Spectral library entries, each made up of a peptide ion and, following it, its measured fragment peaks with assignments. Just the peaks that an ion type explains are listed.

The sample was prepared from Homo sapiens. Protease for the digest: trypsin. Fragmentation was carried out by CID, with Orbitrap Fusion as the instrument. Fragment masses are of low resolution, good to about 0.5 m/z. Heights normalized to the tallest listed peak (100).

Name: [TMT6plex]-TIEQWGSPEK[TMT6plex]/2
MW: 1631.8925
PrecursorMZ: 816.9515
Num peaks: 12
376.18 100 y1
573.38 67 b3
602.36 55 y3
701.45 56 b4
746.49 72 y5
747.50 45 y5 iso1
808.29 86 precursor-18(2+)
887.54 58 b5
888.57 39 b5 iso1
932.47 58 y6
1031.48 45 b7
1060.69 40 y7
Assignment confidence: firm, 99%

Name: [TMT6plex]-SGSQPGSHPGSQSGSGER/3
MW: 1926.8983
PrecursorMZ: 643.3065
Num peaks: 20
481.33 47 y10(2+)
484.48 31 b8(2+)
550.03 12 y11(2+)
561.32 8 b10(2+) or a4
589.39 28 b4
590.22 7 b4 iso1
592.36 14 y6
670.39 13 y14(2+)
720.31 9 y7
743.36 13 b6
807.46 8 y8
812.41 13 b7-18
830.44 36 b7
831.48 12 b7 iso1
864.30 20 y9
877.33 14 b17(2+)
961.45 100 y10
962.46 49 y10 iso1
967.53 27 b8
968.42 10 b8 iso1
Assignment confidence: firm, 99%

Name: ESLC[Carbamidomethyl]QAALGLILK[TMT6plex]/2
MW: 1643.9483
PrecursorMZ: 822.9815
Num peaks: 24
376.30 51 y1
489.43 81 y2
602.52 54 y3
715.60 22 y4
742.33 21 b7-18
760.41 23 b7
772.64 100 y5
773.57 36 y5 iso1
855.47 28 b8-18
873.49 33 b8
885.63 51 y6
886.61 17 y6 iso1
912.52 15 b9-18
956.70 32 y7
1025.52 19 b10-18
1027.74 17 y8
1043.57 40 b10
1044.53 15 b10 iso1
1138.59 17 b11-18
1155.87 14 y9
1156.64 46 b11
1157.60 19 b11 iso1
1269.73 28 b12
1270.61 15 b12 iso1
Assignment confidence: firm, 99%